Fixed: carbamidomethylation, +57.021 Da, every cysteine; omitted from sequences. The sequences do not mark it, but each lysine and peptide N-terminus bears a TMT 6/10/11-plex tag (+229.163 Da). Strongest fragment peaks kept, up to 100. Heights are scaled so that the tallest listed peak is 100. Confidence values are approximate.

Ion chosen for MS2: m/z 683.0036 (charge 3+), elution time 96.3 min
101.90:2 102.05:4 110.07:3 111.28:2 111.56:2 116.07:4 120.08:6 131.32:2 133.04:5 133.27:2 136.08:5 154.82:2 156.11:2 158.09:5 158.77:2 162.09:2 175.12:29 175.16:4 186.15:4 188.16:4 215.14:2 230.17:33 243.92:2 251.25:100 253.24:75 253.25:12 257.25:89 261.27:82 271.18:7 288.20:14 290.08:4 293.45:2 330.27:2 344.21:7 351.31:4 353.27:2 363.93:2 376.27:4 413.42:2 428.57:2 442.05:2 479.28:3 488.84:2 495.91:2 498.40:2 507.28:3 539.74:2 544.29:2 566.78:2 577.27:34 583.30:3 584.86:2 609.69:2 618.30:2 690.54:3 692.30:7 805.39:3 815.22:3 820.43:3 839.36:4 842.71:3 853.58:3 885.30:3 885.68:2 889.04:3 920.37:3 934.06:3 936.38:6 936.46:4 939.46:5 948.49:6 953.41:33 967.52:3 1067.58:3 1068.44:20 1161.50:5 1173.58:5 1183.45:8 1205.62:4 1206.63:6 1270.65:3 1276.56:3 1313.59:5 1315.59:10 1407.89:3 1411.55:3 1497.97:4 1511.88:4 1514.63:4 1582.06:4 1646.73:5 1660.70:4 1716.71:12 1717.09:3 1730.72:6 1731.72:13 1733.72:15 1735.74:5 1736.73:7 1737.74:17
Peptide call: NYKDDNFDCELR 99%
Formula: C82[13C]8H137N21[15N]2O29S; Monoisotopic mass: 2045.9882 Da; Mass error: +0.4 ppm; Intensity explained: 27%; Protein match: Heterogeneous nuclear ribonucleoprotein K (MGAL_10B008791, A0A8B6C7U1); Protein positions: 152-163; Species: Mytilus galloprovincialis; Precursor neutral mass: 2045.989 Da; Order taken from the database: C9-E10
Peak identities: 102.05 [imm E], 120.08 [imm F], 133.04 [imm C(cam)], 136.08 [imm Y], 158.09 [y1-NH3], 175.12 [y1], 230.17 [whole tag], 271.18 [y2-NH3], 288.20 [y2], 344.21 [b1], 479.28 [a2], 507.28 [b2], 577.27 [y4], 692.30 [y5], 839.36 [y6], 936.38 [y7-NH3], 953.41 [y7], 1068.44 [y8], 1183.45 [y9]

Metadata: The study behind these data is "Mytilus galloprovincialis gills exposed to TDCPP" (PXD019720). Biological source: Mytilus galloprovincialis. Conditions of this sample: run type: fraction series; material: gills; mixed conditions: control, solvent control (acetone) and TDCPP 10 µg/L at 7 and 28 days; extract: high pH reversed-phase peptide fraction; fraction: fraction 3. The proteins were cleaved with trypsin. MS/MS acquired on LTQ Orbitrap Elite.